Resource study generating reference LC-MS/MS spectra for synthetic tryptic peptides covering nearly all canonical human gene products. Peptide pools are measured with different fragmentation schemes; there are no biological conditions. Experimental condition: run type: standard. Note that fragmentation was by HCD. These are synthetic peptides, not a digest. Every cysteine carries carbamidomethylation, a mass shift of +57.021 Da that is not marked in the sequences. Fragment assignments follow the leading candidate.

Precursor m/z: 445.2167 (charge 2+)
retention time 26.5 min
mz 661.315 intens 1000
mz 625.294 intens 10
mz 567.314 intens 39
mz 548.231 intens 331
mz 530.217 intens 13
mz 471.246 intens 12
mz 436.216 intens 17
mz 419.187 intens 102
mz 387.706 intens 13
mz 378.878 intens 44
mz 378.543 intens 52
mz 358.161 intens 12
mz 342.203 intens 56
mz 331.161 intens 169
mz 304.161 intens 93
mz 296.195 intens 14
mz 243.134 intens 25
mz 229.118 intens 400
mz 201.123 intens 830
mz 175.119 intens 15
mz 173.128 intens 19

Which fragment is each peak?
y1+ (175.119) | a2+ (201.123) | b2+ (229.118) | internal-LE (243.134) | y2+ (304.161) | y5++ (331.161) | b3+ (342.203) | internal-LED (358.161) | y6++ (387.706) | y3+ (419.187) | precursor-H2O++ (436.216) | b4+ (471.246) | y4-H2O+ (530.217) | y4+ (548.231) | y5+ (661.315)

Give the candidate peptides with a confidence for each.
1. DILEDER - almost certain, 99%

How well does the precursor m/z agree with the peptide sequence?
The mass error is 0.0 ppm, as the calculated m/z is 445.2167.

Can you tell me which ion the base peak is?
Identity of m/z 661.315: y5+ - the last 5 residues (LEDER), charge 1+.